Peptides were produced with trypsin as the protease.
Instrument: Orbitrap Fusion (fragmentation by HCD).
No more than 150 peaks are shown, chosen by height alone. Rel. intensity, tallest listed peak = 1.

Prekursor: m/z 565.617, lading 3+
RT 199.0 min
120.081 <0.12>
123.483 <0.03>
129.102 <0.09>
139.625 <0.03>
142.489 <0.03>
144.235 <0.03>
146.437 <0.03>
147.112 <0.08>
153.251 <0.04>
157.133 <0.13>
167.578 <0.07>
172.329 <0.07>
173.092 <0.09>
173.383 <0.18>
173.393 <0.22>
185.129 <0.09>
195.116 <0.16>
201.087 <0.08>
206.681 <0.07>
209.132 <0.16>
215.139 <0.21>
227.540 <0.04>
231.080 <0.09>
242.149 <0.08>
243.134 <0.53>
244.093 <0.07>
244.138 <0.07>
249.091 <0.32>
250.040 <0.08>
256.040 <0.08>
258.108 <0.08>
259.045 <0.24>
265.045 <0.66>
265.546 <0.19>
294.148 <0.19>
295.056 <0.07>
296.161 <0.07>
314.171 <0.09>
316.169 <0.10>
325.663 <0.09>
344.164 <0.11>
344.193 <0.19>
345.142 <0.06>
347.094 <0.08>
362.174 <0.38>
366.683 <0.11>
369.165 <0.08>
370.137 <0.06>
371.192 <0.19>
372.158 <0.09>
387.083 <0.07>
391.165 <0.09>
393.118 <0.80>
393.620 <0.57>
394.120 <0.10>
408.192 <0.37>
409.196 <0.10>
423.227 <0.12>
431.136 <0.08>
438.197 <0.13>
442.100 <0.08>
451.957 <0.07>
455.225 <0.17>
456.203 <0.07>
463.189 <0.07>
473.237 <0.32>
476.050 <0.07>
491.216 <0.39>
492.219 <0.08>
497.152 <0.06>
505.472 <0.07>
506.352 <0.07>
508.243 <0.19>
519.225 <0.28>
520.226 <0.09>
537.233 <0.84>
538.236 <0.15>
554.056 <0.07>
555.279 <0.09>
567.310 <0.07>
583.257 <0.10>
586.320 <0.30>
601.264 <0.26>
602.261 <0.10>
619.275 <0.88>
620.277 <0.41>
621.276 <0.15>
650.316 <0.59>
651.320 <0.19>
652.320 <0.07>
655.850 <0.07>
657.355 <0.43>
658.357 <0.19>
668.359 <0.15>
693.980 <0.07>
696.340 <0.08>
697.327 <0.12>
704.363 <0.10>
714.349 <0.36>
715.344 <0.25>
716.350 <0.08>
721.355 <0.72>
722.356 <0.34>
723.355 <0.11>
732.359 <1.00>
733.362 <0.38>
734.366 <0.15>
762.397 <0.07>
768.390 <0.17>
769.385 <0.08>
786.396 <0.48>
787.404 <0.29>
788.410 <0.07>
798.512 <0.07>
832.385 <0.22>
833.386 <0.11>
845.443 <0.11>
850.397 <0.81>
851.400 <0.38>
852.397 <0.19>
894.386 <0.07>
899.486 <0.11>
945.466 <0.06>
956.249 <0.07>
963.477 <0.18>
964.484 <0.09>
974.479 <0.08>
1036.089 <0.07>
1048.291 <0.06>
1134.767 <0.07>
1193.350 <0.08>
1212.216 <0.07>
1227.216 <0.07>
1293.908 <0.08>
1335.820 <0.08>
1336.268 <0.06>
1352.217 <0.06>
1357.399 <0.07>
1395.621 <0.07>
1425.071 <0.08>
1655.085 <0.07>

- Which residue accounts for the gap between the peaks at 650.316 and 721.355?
  A gap of 71.039 fits alanine (A), residue mass 71.037.

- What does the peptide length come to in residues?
  Peptide length = 14 residues.

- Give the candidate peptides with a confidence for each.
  {"M[Oxidation]TIEQILEAIENM[Oxidation]K": 0.99}

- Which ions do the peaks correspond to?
  732.359,b6
619.275,b5
537.233,y4
850.397,y7
721.355,y6
650.316,y5
243.134,internal IE
786.396,y7-CH4SO
657.355,y6-CH4SO
620.277,b5 isotope
491.216,b4
851.400,y7 isotope
733.362,b6 isotope
362.174,b3
408.192,y3
714.349,b6-H2O
722.356,y6 isotope
473.237,y8-H2O++
249.091,b2
586.320,y5-CH4SO
787.404,y7-CH4SO isotope
519.225,y4-H2O
601.264,b5-H2O
832.385,y7-H2O
215.139,internal TI
651.320,y5 isotope
344.193,y3-CH4SO
852.397,y7 2nd isotope
658.357,y6-CH4SO isotope
294.148,y2
371.192,internal IEQ
963.477,y8
538.236,y4 isotope
734.366,b6 2nd isotope
621.276,b5 2nd isotope
668.359,b6-CH4SO
157.133,internal AI-CO
845.443,b7
899.486,y8-CH4SO
723.355,y6 2nd isotope
833.386,y7-H2O isotope
344.164,b3-H2O
409.196,y3 isotope
704.363,a6
555.279,b5-CH4SO
129.102,y1-H2O
520.226,y4-H2O isotope
314.171,internal LEA
325.663,y5++
173.092,internal EA-CO
185.129,internal AI
391.165,y3-NH3
231.080,b2-H2O
964.484,y8 isotope
258.108,internal EQ
242.149,internal QI
201.087,internal EA
492.219,b4 isotope
974.479,b8
147.112,y1
652.320,y5 2nd isotope
244.093,internal EN
788.410,y7-CH4SO 2nd isotope
244.138,internal IE isotope
296.161,internal LEA-H2O
945.466,y8-H2O

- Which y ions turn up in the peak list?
  y1, y2, y3, y4, y5, y6, y7 and y8.

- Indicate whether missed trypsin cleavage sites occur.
  Missed sites: 0.